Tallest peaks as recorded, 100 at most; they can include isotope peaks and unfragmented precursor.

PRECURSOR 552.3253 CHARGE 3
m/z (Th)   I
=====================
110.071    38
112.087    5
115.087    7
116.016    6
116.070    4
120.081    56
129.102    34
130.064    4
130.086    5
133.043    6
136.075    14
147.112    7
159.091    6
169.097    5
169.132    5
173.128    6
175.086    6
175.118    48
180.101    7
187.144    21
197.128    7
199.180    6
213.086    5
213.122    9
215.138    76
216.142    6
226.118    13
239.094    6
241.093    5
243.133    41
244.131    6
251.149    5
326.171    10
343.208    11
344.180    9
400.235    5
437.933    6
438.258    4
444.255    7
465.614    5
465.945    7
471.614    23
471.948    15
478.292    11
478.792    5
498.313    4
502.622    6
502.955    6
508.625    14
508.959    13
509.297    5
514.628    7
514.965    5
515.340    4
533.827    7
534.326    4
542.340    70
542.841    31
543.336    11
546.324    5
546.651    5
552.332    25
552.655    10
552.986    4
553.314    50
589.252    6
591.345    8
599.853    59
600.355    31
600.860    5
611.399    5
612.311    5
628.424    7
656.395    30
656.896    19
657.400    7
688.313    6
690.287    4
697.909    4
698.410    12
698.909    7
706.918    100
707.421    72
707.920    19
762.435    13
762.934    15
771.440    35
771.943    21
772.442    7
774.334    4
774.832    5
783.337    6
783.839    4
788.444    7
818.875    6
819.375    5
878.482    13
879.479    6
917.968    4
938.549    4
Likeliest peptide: LETLDKNNVLAIRR (0.99)
Mods: none | Chemical formula: C71H127N23O22 | Calculated mass: 1653.9526 Da | Mass error: +0.9 ppm | Protein: Olfactomedin-4 (OLFM4, Q6UX06) | Neutral mass: 1653.954 Da | Residues whose order the peaks leave open: N7-V9, A11-R13
Peak annotations: 706.92 [y12^2+], 215.14 [a2], 707.42 [y12^2+ 13C], 542.34 [y9^2+], 599.85 [y10^2+], 175.12 [y1], 243.13 [b2], 771.44 [y13^2+], 542.84 [y9^2+ 13C], 600.36 [y10^2+ 13C], 656.40 [y11^2+], 471.61 [y12^3+], 771.94 [y13^2+ 13C], 656.90 [y11^2+ 13C], 707.92 [y12^2+ 13C2], 471.95 [y12^3+ 13C], 762.93 [y13-H2O^2+ 13C], 762.44 [y13-H2O^2+], 698.41 [y12-NH3^2+], 478.29 [y8^2+], 326.17 [b3-H2O], 344.18 [b3], 591.35 [y10-NH3^2+], 533.83 [y9-NH3^2+], 698.91 [y12-NH3^2+ 13C], 514.63 [y13^3+], 772.44 [y13^2+ 13C2], 657.40 [y11^2+ 13C2], 628.42 [y5], 437.93 [y11^3+], 216.14 [a2 13C], 600.86 [y10^2+ 13C2], 112.09 [imm. R-NH3], 478.79 [y8^2+ 13C], 546.32 [parent-H2O^3+], 611.40 [y5-NH3], 514.97 [y13^3+ 13C], 546.65 [parent-NH3^3+], 498.31 [y4-NH3], 515.34 [y4], 534.33 [y9-NH3^2+ 13C], 938.55 [y8-NH3], 697.91 [y12-H2O^2+]

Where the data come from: Species sampled: Homo sapiens. Recorded for this sample: material: urine; clinical group: healthy; extract: protein fraction (ultrafiltration retentate, digested); fraction: fraction 7-9; method: LC-MS/MS, Q Exactive. Peptide fragmentation: HCD.